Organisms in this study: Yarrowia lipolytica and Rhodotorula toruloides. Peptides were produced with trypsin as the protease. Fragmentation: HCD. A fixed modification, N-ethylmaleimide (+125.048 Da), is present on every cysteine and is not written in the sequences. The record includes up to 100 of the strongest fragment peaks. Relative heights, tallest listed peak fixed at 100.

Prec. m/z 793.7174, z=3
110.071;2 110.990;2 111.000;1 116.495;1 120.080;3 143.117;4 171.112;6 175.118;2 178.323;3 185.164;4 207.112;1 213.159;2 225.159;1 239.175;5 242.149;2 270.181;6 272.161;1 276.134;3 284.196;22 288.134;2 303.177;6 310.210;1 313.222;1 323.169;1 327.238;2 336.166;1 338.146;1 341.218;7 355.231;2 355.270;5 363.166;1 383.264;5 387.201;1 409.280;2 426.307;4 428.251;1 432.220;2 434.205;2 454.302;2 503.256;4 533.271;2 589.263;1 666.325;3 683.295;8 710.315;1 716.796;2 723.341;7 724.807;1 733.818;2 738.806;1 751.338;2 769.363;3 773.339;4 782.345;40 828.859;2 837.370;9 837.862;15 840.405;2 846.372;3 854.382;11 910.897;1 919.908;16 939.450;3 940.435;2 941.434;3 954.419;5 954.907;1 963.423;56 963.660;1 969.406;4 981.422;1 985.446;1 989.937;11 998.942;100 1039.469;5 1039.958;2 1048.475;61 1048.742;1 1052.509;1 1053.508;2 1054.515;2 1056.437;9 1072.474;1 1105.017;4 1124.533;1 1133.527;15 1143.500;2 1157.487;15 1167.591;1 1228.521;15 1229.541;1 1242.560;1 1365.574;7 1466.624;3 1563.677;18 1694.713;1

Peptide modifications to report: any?
None.

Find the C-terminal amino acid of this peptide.
R, that is, arginine.

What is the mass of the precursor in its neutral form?
2378.130 Da, the result of (m/z minus 1.00728) times 3.

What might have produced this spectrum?
- LGIVASFQPTHATSDMGYAEQR (confidence 99%)

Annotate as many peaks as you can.
immonium H: 110.07
immonium F: 120.08
a2: 143.12
b2: 171.11
y1: 175.12
int IV-CO: 185.16
int IV: 213.16
int GIV: 270.18
int FQ: 276.13
b3: 284.20
y2: 303.18
int PTH: 336.17
int GIVA: 341.22
a4: 355.27
int SFQ: 363.17
b4: 383.26
a5: 426.31
y3: 432.22
int ASFQ: 434.21
b5: 454.30
y4: 503.26
y5: 666.33
y12^2: 683.30
y6: 723.34
y13-H2O^2: 724.81
y13^2: 733.82
y14-H2O^2: 773.34
y14^2: 782.35
y15-NH3^2: 837.86
y15^2: 846.37
y7: 854.38
y16-H2O^2: 910.90
y16^2: 919.91
y17-H2O^2: 954.42
y17-NH3^2: 954.91
y17^2: 963.42
y8: 969.41
y18-H2O^2: 989.94
y18^2: 998.94
y19-H2O^2: 1039.47
y19-NH3^2: 1039.96
y19^2: 1048.48
y9: 1056.44
y20^2: 1105.02
y21-H2O^2: 1124.53
y21^2: 1133.53
y10: 1157.49
y11: 1228.52
y12: 1365.57
y13: 1466.62
y14: 1563.68

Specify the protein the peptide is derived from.
BY PROTMAP: gi|472582460|gb|EMS20146.1| amidohydrolase family protein [Rhodosporidium toruloides NP11] gi|647402412|emb|CDR48666.1| RHTO0S19e01992g1_1 [Rhodosporidium toruloides] (FGENESH: predicted gene_13.230, A0A0K3CLK1, Rhodotorula toruloides), residues 486 to 507; the same sequence is also encoded elsewhere (other genes: 2).

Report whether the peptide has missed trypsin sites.
No missed cleavages.

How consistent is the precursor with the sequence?
A theoretical m/z of 793.7181 puts the error at -0.9 ppm.